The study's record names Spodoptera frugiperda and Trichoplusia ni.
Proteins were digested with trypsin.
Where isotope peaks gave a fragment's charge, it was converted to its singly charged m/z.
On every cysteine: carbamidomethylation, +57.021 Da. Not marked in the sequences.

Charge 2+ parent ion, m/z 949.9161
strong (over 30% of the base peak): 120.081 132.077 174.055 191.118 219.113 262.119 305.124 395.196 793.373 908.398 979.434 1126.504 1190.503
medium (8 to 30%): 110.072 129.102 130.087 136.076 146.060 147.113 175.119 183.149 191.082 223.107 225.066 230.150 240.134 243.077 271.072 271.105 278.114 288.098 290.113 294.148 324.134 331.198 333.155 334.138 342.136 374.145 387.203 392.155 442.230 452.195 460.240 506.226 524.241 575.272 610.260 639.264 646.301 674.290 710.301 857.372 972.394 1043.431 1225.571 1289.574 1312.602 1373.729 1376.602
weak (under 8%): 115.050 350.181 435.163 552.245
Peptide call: AFNW(kyn)SVFADFADETM(ox)K [0.90]
PTMs: oxidation to kynurenine on W4 and oxidation on M15
Precursor error: -0.9 ppm
Explained intensity: 68%
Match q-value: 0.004
Protein match: Ran-specific GTPase-activating protein (LOC118275133, A0A2H1WVM0)
Location: 119-134
Measured neutral mass: 1897.818 Da
Order not fixed by the main ion series: A1-F2
Ion assignments:
* 120.081 = imm. F
* 191.118 = a2
* 1126.504 = y10-CH4SO
* 219.113 = b2
* 979.434 = y9-CH4SO
* 1190.503 = y10
* 793.373 = y7-CH4SO
* 395.196 = y3
* 908.398 = y8-CH4SO
* 129.102 = y1-H2O
* 334.138 = int(FAD)
* 1225.571 = y11-CH4SO
* 646.301 = y6-CH4SO
* 1043.431 = y9
* 1312.602 = y12-CH4SO
* 460.240 = y4-CH4SO
* 524.241 = y4
* 294.148 = y2
* 333.155 = b3
* 857.372 = y7
* 639.264 = y5
* 331.198 = y3-CH4SO
* 972.394 = y8
* 374.145 = int(NW(kyn)S-H2O)
* 710.301 = y6
* 147.113 = y1
* 506.226 = y4-H2O
* 1376.602 = y12
* 1289.574 = y11
* 452.195 = int(FNW(kyn))
* 392.155 = int(NW(kyn)S)
* 230.150 = y2-CH4SO
* 610.260 = b5
* 130.087 = y1-NH3